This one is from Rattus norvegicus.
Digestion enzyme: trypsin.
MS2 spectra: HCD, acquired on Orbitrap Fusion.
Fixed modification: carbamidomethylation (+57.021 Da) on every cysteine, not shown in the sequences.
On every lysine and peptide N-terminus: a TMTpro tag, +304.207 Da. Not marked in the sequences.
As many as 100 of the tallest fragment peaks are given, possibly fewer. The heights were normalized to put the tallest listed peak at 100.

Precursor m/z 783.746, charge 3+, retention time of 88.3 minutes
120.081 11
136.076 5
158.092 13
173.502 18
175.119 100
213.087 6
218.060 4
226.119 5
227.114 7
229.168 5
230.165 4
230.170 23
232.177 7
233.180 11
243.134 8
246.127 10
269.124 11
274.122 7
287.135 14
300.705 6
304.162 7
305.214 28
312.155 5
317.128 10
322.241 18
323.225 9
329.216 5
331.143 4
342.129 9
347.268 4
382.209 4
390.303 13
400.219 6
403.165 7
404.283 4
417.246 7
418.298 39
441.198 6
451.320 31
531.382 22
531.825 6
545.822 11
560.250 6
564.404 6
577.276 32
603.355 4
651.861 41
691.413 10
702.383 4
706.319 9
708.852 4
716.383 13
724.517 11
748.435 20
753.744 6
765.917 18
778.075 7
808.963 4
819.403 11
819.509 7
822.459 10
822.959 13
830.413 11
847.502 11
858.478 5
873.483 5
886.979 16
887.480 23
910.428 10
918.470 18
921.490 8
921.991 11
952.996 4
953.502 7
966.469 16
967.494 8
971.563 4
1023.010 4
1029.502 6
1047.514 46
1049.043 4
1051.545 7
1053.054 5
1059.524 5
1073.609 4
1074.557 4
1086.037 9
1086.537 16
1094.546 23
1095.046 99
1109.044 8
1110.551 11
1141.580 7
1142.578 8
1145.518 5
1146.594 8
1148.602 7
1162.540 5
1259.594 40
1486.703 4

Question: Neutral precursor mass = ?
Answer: By the relation M = (m/z − 1.00728) × 3, M is 2348.216 Da.

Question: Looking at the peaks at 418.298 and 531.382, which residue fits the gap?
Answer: They sit 113.084 apart, and that matches leucine or isoleucine (L/I) (residue mass 113.084).

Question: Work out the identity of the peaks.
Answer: 175.119 -> y1 +R; 304.162 -> y2 +E; 417.246 -> y3 +I; 577.276 -> y4 +C; 706.319 -> y5 +E; 819.403 -> y6 +L; 918.470 -> y7 +V; 1047.514 -> y8 +E; 1162.540 -> y9 +D; 1259.594 -> y10 +P; 966.469 -> y16^2; 418.298 -> b1 +L; 531.382 -> b2 +I; 691.413 -> b3 +C; 748.435 -> b4 +G; 847.502 -> b5 +V; 545.822 -> b7^2 +SR; 651.861 -> b9^2 +PD; 716.383 -> b10^2 +E; 765.917 -> b11^2 +V; 822.459 -> b12^2 +L; 886.979 -> b13^2 +E; 158.092 -> y1-NH3; 287.135 -> y2-NH3; 400.219 -> y3-NH3; 560.250 -> y4-NH3; 1029.502 -> y8-H2O; 1145.518 -> y9-NH3; 1073.609 -> b7-NH3; 390.303 -> a1; 819.509 -> a5; 778.075 -> prec-NH3^3; 213.087 -> internal PD; 218.060 -> internal CG; 243.134 -> internal LE; 246.127 -> internal IC-CO; 274.122 -> internal IC; 317.128 -> internal CGV; 331.143 -> internal ICG; 342.129 -> internal PDE; 403.165 -> internal LEC; 441.198 -> internal PDEV; 305.214 -> whole tag; 822.959 -> b12^2 M+1; 887.480 -> b13^2 M+1

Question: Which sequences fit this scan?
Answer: LICGVSRPDEVLECIER
Match confidence: almost certain, 99%
Close rivals: none found

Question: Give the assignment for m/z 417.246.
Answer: You are looking at y3 at m/z 417.246, which corresponds to the last 3 residues (IER), charge 1+.

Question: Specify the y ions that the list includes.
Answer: y1, y2, y3, y4, y5, y6, y7, y8, y9, y10 and y16.

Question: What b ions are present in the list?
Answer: b1, b2, b3, b4, b5, b7, b9, b10, b11, b12 and b13.

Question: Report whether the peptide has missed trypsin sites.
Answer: Zero missed sites.